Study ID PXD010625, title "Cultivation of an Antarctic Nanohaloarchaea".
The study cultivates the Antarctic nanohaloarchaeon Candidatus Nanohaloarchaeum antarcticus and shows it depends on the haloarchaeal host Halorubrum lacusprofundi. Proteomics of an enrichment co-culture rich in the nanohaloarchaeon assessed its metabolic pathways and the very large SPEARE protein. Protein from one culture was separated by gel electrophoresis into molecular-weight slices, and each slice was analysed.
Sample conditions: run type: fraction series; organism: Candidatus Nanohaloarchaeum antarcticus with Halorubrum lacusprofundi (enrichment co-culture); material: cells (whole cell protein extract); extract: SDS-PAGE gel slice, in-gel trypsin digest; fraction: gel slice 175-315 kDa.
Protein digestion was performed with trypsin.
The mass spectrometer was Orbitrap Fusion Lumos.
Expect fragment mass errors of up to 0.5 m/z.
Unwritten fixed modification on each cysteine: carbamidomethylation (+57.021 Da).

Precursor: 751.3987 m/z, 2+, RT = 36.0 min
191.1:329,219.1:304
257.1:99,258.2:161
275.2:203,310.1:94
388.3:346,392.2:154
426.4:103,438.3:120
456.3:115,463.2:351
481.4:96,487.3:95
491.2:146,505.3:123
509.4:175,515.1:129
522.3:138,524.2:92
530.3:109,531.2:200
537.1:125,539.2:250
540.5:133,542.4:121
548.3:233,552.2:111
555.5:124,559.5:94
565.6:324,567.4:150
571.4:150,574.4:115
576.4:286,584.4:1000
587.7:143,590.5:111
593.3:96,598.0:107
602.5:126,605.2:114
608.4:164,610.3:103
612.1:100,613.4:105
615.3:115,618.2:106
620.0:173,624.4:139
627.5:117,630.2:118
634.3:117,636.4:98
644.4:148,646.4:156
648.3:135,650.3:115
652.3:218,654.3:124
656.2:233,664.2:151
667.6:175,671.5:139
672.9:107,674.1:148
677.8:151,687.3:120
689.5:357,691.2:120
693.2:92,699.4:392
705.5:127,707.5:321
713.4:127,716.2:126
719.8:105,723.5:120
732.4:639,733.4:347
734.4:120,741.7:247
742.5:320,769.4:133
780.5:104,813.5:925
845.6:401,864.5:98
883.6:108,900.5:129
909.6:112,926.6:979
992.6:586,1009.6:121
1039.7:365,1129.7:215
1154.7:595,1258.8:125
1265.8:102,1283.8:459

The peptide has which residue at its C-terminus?
The residue is lysine (K).

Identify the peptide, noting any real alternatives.
  AFEDLLNDPVIQK - 0.99

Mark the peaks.
  275.2 y2
  388.3 y3
  487.3 y4
  584.4 y5
  699.4 y6
  813.5 y7
  926.6 y8
  1039.7 y9
  1154.7 y10
  1283.8 y11
  716.2 y12++
  219.1 b2
  463.2 b4
  576.4 b5
  689.5 b6
  567.4 y5-NH3
  909.6 y8-NH3
  1265.8 y11-H2O
  900.5 b8-H2O
  191.1 a2
  548.3 a5
  742.5 precursor-H2O++

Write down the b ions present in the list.
b2, b4, b5 and b6.

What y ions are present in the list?
y2, y3, y4, y5, y6, y7, y8, y9, y10, y11 and y12.